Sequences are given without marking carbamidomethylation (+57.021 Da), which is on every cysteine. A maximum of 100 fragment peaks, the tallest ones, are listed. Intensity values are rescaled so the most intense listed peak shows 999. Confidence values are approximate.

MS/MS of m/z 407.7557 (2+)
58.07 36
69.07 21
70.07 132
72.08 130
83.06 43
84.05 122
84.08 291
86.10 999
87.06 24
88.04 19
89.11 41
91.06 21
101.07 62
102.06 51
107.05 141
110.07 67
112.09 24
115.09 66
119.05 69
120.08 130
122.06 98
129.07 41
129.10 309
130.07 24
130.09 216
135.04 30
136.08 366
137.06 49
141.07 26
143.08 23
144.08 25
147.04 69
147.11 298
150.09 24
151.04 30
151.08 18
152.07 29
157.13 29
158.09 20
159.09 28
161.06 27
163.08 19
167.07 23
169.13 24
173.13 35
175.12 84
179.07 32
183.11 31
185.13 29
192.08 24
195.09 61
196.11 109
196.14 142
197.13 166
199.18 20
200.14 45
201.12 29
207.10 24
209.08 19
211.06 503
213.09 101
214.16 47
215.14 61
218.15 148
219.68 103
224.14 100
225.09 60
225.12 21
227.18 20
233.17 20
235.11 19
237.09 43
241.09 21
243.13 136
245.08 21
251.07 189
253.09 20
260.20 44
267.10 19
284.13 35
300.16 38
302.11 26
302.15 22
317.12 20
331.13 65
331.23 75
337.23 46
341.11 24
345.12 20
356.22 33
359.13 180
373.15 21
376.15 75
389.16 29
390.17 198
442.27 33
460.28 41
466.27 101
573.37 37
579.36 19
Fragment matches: imm E-H2O at 84.05; imm K-NH3 at 84.08; imm L/I at 86.10; a1 at 101.07; imm E at 102.06; y1-H2O at 129.10; y1-NH3 at 130.09; y1 at 147.11; y2-H2O at 200.14; y2-NH3 at 201.12; a2 at 214.16; y2 at 218.15; b2-H2O at 224.14; b2-NH3 at 225.12; y3 at 331.23; b3-H2O at 337.23; int. LLE at 356.22; y4-H2O at 442.27; y4 at 460.28; b4-H2O at 466.27; y5 at 573.37
Top hit: QLLELAK
Match probability: 0.99
Formula: C37H67N9O11 | Error: +1.0 ppm | Intensity explained: 39% | Cleavages seen: 5 of 6 | Protein: Probable dipeptidyl peptidase 3 (YOL057W, Q08225) | Species: Saccharomyces cerevisiae | Precursor neutral mass: 813.497 Da

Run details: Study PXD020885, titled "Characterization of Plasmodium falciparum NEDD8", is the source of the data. The sample under study is from Saccharomyces cerevisiae. Sample details: strain: BY4741; material: anti-HA immunoprecipitate of cell lysate; genotype: rub1 deletion expressing HA-tagged P. falciparum NEDD8; treatment: anti-HA immunoprecipitation; medium: YPD; extract: in-gel tryptic digest. Proteins were subjected to digestion with trypsin. The peptide ions were fragmented by HCD; the mass spectrometer was Q Exactive HF.